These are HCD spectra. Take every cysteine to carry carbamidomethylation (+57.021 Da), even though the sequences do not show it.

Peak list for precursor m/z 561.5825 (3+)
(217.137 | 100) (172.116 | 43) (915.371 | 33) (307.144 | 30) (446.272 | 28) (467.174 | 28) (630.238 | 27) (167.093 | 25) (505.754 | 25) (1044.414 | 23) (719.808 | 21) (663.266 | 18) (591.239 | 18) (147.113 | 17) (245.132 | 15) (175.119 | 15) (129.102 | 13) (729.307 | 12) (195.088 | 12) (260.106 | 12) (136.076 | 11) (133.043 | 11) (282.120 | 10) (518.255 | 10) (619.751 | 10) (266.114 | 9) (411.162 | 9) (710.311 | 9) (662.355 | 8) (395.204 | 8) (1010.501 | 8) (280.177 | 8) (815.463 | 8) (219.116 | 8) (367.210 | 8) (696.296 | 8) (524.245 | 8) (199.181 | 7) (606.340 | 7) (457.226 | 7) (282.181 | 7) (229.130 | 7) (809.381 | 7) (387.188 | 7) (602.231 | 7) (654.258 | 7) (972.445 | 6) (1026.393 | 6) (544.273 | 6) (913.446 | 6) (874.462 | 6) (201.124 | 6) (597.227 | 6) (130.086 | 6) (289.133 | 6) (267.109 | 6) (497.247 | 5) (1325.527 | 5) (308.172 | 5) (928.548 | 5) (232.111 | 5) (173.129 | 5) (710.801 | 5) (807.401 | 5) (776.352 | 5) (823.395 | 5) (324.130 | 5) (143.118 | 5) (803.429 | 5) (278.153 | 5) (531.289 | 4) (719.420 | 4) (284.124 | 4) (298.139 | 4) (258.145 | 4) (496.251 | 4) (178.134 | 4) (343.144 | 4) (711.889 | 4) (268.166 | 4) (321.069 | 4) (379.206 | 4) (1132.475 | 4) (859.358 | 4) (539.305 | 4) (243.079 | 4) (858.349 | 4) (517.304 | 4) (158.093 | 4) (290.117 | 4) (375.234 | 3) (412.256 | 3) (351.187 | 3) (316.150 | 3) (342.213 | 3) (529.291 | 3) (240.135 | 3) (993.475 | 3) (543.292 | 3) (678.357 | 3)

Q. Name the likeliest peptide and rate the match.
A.
* MLLSGHEGEVYCCK (very strong, 99%)

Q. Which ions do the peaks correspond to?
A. 147.113: y1 | 307.144: y2 | 467.174: y3 | 630.238: y4 | 729.307: y5 | 858.349: y6 | 915.371: y7 | 1044.414: y8 | 591.239: y9²⁺ | 619.751: y10²⁺ | 1325.527: y11 | 663.266: y11²⁺ | 719.808: y12²⁺ | 776.352: y13²⁺ | 245.132: b2 | 129.102: y1-H2O | 130.086: y1-NH3 | 289.133: y2-H2O | 290.117: y2-NH3 | 1026.393: y8-H2O | 654.258: y11-H2O²⁺ | 710.801: y12-H2O²⁺ | 518.255: b10-H2O²⁺ | 217.137: a2 | 167.093: int. GH-CO | 173.129: int. LS-CO | 195.088: int. GH | 201.124: int. LS | 240.135: int. LSG-H2O | 258.145: int. LSG | 267.109: int. HE | 282.120: int. SGH | 321.069: int. CC | 324.130: int. GHE | 395.204: int. LSGH | 411.162: int. SGHE | 133.043: imm C(cam) | 136.076: imm Y | 859.358: y6+i

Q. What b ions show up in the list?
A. b2.

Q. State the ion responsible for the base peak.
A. m/z 217.137 is labelled a2, which refers to the first 2 residues (ML), charge 1+, minus CO.